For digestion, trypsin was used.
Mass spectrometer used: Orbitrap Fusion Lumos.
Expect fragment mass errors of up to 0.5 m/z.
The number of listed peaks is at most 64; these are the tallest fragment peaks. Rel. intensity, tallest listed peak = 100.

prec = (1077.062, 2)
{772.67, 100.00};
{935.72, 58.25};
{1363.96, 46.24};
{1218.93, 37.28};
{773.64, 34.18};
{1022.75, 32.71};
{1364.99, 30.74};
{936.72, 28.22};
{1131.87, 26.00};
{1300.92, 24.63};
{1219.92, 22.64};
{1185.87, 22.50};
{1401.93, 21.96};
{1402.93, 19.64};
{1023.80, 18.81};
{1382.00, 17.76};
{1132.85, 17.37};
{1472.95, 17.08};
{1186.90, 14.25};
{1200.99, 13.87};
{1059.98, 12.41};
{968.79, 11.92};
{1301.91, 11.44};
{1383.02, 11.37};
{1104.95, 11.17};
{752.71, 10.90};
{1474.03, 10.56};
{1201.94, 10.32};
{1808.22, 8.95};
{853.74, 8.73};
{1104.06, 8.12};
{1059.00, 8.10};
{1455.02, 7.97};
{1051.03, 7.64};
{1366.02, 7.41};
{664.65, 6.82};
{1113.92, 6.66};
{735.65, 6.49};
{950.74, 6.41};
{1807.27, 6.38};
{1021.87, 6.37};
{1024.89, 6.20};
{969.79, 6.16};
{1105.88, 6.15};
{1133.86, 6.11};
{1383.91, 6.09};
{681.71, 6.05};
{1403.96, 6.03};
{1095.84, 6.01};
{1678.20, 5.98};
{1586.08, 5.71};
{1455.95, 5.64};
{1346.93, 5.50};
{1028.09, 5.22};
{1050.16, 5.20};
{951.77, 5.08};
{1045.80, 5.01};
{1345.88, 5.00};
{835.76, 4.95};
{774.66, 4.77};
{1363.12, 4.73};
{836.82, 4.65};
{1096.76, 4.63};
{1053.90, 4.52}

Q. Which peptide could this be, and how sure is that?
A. NVLAVALATDYSYPQAETVK (prob. 99%)

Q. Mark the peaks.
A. 772.67 = y7, 935.72 = y8, 1022.75 = y9, 1185.87 = y10, 1300.92 = y11, 1401.93 = y12, 1472.95 = y13, 1586.08 = y14, 681.71 = b7, 752.71 = b8, 853.74 = b9, 968.79 = b10, 1131.87 = b11, 1218.93 = b12, 1382.00 = b13, 1678.20 = b16, 1807.27 = b17, 1455.02 = y13-H2O, 664.65 = b7-NH3, 735.65 = b8-NH3, 835.76 = b9-H2O, 950.74 = b10-H2O, 1113.92 = b11-H2O, 1200.99 = b12-H2O, 1363.96 = b13-H2O, 773.64 = y7 iso1, 936.72 = y8 iso1, 969.79 = b10 iso1, 1023.80 = y9 iso1, 1132.85 = b11 iso1, 1186.90 = y10 iso1, 1201.94 = b12-H2O iso1, 1219.92 = b12 iso1, 1301.91 = y11 iso1, 1364.99 = b13-H2O iso1, 1383.02 = b13 iso1, 1402.93 = y12 iso1, 1474.03 = y13 iso1

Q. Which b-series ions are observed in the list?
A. b7, b8, b9, b10, b11, b12, b13, b16 and b17.

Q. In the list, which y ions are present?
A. y7, y8, y9, y10, y11, y12, y13 and y14.